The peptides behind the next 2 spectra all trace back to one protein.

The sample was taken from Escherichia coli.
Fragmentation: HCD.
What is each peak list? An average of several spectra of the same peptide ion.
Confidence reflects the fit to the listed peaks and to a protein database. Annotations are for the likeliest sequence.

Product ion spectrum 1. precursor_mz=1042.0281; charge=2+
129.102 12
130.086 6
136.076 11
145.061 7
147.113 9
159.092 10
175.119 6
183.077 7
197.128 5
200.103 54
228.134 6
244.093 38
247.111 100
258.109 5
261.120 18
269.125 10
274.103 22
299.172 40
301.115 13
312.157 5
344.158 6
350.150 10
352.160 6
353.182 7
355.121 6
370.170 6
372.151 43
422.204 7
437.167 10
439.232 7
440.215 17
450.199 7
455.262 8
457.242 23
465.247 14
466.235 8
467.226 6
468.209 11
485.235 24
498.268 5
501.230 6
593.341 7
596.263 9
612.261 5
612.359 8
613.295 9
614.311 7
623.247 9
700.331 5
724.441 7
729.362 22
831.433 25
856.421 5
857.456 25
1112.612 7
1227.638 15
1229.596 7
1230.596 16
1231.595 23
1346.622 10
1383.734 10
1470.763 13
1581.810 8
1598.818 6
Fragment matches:
  145.061 SG internal
  244.093 b3
  247.111 y2
  258.109 DAA internal
  269.125 PGN internal
  301.115 GDQ internal
  344.158 a4
  355.121 b4-NH3
  370.170 PGNT internal
  372.151 b4
  457.242 a5
  467.226 b5-H2O
  468.209 b5-NH3
  485.235 b5
  596.263 b6-NH3
  613.295 b6
  700.331 b7
  729.362 y7
  856.421 b9
  857.456 y8
  1112.612 y11
  1227.638 y12
  1383.734 y14
  1470.763 y15
  1581.810 y16-NH3
  1598.818 y16
Leading candidate: AGDQIQSGVDAAIKPGNTLPM (99%)

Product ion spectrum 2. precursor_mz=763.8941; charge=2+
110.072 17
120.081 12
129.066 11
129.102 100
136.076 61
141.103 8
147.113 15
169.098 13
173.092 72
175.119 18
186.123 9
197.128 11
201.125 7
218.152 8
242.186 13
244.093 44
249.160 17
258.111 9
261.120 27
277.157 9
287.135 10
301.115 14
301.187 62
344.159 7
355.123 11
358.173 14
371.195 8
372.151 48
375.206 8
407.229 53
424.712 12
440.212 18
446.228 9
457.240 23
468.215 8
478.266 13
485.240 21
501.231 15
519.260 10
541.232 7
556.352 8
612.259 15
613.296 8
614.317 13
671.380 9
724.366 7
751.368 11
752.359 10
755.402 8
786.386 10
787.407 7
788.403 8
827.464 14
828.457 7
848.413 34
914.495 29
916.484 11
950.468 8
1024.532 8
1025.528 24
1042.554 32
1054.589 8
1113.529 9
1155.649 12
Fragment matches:
  129.066 b2
  173.092 y2
  244.093 b3
  258.111 DAA internal
  301.115 GDQ internal
  301.187 y3
  344.159 a4
  355.123 b4-NH3
  371.195 DAAI internal
  372.151 b4
  457.240 a5
  468.215 b5-NH3
  485.240 b5
  556.352 y6
  613.296 b6
  671.380 y7
  827.464 y9
  828.457 y9 13C
  914.495 y10
  1024.532 y11-H2O
  1025.528 y11-NH3
  1042.554 y11
  1113.529 b12
  1155.649 y12
Leading candidate: AGDQIQSGVDAAIKPG (99%)

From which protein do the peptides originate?
Large ribosomal subunit protein uL2 (rplB, P60422).

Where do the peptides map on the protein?
AGDQIQSGVDAAIKPG (112-127), AGDQIQSGVDAAIKPGNTLPM (112-132).

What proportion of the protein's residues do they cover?
21 of 273 residues; coverage 8%.